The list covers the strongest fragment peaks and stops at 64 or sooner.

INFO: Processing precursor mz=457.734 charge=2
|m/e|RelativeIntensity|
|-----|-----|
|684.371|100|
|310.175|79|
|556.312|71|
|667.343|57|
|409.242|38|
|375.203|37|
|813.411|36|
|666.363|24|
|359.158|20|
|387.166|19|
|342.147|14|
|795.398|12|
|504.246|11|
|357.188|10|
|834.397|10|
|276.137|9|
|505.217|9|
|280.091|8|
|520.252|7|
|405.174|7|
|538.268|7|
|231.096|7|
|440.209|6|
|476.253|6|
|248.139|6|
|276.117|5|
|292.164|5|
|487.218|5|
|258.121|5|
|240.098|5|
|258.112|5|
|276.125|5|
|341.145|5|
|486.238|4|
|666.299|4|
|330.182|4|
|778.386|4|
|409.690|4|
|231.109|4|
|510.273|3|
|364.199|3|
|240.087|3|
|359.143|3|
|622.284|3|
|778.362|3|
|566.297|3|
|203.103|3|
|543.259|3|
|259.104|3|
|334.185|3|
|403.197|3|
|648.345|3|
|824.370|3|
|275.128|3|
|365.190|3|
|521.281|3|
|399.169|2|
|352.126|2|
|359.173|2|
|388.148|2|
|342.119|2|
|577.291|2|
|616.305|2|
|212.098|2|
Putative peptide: TEQFVYK - 99%
PTMs: none
Calculated monoisotopic mass: 913.4545 Da
Share of listed intensity explained: 69%
Bond coverage: 5 of 6
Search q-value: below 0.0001
From protein: Methyltransferase (CCNA_01415, A0A0H3C813)
Residues: 253-259
Measured neutral mass: 913.453 Da
Fragment assignments:
mz,ion
203.103,a2
231.096,b2
292.164,y2-H2O
310.175,y2
341.145,b3-H2O
359.158,b3
375.203,internal-QFV
387.166,internal-EQF-H2O
405.174,internal-EQF
409.242,y3
504.246,internal-EQFV
538.268,internal-QFVY
556.312,y4
667.343,y5-NH3
684.371,y5
795.398,y6-H2O
813.411,y6

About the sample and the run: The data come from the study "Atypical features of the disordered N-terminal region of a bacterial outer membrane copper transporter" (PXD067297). Derived from Caulobacter vibrioides NA1000. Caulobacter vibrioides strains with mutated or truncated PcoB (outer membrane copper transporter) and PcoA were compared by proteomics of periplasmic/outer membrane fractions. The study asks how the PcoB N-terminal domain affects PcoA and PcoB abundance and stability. Recorded for this sample: strain: NA1000; medium: PYE. Digestion enzyme: trypsin. Acquisition instrument: timsTOF Pro.